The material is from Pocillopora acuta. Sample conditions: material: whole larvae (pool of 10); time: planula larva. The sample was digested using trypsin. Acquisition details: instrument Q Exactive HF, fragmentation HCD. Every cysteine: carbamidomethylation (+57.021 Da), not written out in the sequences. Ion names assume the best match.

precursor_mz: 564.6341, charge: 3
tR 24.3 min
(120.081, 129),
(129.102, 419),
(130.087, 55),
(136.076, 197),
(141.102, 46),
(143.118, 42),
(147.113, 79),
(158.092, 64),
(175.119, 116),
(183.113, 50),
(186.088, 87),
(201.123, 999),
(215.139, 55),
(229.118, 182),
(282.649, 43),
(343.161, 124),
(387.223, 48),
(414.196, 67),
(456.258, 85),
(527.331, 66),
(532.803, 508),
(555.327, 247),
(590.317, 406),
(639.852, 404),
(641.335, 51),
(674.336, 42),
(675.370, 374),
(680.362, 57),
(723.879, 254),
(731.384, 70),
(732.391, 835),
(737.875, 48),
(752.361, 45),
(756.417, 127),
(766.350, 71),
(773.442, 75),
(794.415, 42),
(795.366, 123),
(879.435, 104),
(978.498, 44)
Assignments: immonium F = 120.081, immonium Y = 136.076, y1-NH3 = 158.092, y1 = 175.119, internal NA = 186.088, a2 = 201.123, b2 = 229.118, b3 = 343.161, y6^2+ = 387.223, b4 = 414.196, y8^2+ = 532.803, y9^2+ = 590.317, y10^2+ = 639.852, y11^2+ = 675.370, y12-NH3^2+ = 723.879, y12^2+ = 732.391, y6-NH3 = 756.417, y6 = 773.442
Potential peptides:
1. DINAVDYKPTRPFR, firm
Modified residues: none
Elemental formula: C76H118N22O22
Monoisotopic mass: 1690.8791 Da
Error: +0.8 ppm
Order not fixed by the main ion series: D1-I2, Y7-K8, P9-F13